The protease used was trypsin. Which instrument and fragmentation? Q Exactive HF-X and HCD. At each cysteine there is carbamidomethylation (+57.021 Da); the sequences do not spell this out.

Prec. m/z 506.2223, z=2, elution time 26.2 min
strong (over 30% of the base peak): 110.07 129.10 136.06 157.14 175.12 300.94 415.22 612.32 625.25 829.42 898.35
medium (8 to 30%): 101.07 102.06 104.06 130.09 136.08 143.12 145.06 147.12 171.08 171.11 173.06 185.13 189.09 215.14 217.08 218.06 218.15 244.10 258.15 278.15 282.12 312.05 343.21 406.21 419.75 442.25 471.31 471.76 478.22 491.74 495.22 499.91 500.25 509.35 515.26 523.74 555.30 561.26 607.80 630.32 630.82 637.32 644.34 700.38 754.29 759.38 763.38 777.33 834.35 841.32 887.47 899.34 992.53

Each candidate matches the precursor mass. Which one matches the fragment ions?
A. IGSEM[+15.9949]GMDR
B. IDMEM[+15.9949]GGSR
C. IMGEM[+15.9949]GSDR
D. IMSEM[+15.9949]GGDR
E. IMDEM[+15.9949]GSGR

IGSEM[+15.9949]GMDR, option A. Matching the b and y ions to the spectrum gives 8 for A, 2 for B, 2 for C, 2 for D and 2 for E.

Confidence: 0.98
Assignments:
m/z 102.06: immonium E
m/z 104.06: immonium M
m/z 143.12: a2
m/z 171.11: b2
m/z 175.12: y1
m/z 258.15: b3
m/z 478.22: y4
m/z 561.26: y5-CH4SO
m/z 625.25: y5
m/z 754.29: y6
m/z 777.33: y7-CH4SO
m/z 834.35: y8-CH4SO
m/z 841.32: y7
m/z 898.35: y8